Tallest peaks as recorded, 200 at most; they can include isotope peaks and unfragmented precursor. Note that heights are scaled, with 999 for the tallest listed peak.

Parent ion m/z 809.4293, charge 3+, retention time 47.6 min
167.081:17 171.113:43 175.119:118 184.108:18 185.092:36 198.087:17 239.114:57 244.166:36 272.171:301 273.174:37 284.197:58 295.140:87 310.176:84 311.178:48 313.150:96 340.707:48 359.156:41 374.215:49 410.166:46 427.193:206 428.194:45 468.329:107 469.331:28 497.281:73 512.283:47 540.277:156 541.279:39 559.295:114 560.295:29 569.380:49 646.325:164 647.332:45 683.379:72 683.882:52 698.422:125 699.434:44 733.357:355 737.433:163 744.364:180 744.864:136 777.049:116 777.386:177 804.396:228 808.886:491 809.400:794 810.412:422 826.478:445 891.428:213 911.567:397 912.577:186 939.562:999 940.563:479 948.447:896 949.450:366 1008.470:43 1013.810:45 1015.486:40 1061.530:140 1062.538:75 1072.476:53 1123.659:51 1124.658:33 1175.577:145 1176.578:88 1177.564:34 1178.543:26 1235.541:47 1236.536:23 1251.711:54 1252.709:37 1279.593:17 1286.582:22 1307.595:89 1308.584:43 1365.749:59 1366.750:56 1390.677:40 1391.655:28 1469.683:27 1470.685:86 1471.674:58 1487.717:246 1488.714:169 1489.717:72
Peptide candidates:
- RVLVTEQIPSQNLGSASSGQAQR (99%)
Modified residues: none | Molecular formula: C100H172N34O36 | Theoretical neutral mass: 2425.2673 Da | Bond coverage: 17 of 22 | Source protein: Aurora kinase A (Aurka, P97477) | Residues: 23-45 | Precursor neutral mass: 2425.266 Da | Residues whose order the peaks leave open: R1-V4, G19-Q20, A21-Q22
Identified fragments: 175.119 y1; 374.215 y3; 559.295 y5; 646.325 y6; 733.357 y7; 804.396 y8; 891.428 y9; 948.447 y10; 1061.530 y11; 1175.577 y12; 1390.677 y14; 1487.717 y15; 744.364 y15²⁺; 468.329 b4; 569.380 b5; 698.422 b6; 826.478 b7; 939.562 b8; 1123.659 b10; 1251.711 b11; 1365.749 b12; 683.379 b12²⁺; 1470.685 y15-NH3; 340.707 b6-H2O²⁺; 911.567 a8; 167.081 PS-H2O internal; 171.113 LG internal; 185.092 PS internal; 295.140 PSQ-H2O internal; 313.150 PSQ internal; 359.156 TEQ internal; 427.193 PSQN internal; 540.277 PSQNL internal; 428.194 PSQN internal M+1; 469.331 b4 M+1; 541.279 PSQNL internal M+1; 560.295 y5 M+1; 647.332 y6 M+1; 683.882 b12²⁺ M+1; 744.864 y15²⁺ M+1; 912.577 a8 M+1; 940.563 b8 M+1; 949.450 y10 M+1; 1062.538 y11 M+1; 1124.658 b10 M+1; 1176.578 y12 M+1; 1252.709 b11 M+1; 1366.750 b12 M+1; 1488.714 y15 M+1; 1489.717 y15 M+2

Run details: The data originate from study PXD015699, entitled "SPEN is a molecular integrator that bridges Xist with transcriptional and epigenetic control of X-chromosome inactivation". Source species: Mus musculus. The study asks how the Xist-binding protein SPEN mediates gene silencing during X-chromosome loss of activity in mouse embryos and embryonic stem cells. Proteomics after GFP-trap pull-down from nuclear extracts was used to identify protein partners of SPEN's SPOC domain. Recorded for this sample: material: nuclear extract; extract: GFP-trap immunoprecipitate. The proteins were cleaved with trypsin. Instrument = Q Exactive HF-X; fragmentation = HCD.